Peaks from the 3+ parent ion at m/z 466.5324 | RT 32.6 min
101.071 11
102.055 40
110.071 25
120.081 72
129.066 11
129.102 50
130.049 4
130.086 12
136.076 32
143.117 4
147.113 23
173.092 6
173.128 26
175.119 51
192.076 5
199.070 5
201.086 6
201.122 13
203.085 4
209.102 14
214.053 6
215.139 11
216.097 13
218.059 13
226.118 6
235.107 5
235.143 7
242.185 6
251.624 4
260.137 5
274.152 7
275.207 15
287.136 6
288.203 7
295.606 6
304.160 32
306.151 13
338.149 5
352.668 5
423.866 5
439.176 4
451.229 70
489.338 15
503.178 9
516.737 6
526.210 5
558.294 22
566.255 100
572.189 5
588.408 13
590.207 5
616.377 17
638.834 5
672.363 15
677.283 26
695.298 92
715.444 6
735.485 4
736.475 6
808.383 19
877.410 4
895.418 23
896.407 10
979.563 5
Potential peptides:
* M(+15.99)M(+15.99)AHSLEDFER [confident]
Formula: C57H88N16O21S2; Calculated mass: 1396.5751 Da; Error: +0.2 ppm; Cleavages seen: 8 of 10; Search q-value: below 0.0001; From protein: 3-hydroxyacyl-CoA dehydrogenase type-2 (100114736, A0A7M7G9I7); Position in protein: 100-110; Species: Nasonia vitripennis; Precursor neutral mass: 1396.575 Da; Residues the ladder does not order: M1-A3
Peak annotations:
y4+: 566.255
y5+: 695.298
imm(F): 120.081
y3+: 451.229
y1+: 175.119
imm(E): 102.055
y2+: 304.160
SL-CO internal: 173.128
y5-H2O+: 677.283
imm(H): 110.071
y7+: 895.418
y6+: 808.383
AH internal: 209.102
SL internal: 201.122
b4+: 503.178
b5++: 295.606
y3++: 226.118
y8++: 516.737
y2-NH3+: 287.136
b5+: 590.207
b5-CH4SO+: 526.210
b5-H2O+: 572.189
b4-CH4SO+: 439.176
y7-H2O+: 877.410

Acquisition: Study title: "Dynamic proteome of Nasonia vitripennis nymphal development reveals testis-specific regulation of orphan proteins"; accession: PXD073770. The analysed material came from Nasonia vitripennis. Digestion: trypsin. Mass spectrometer: Q Exactive HF.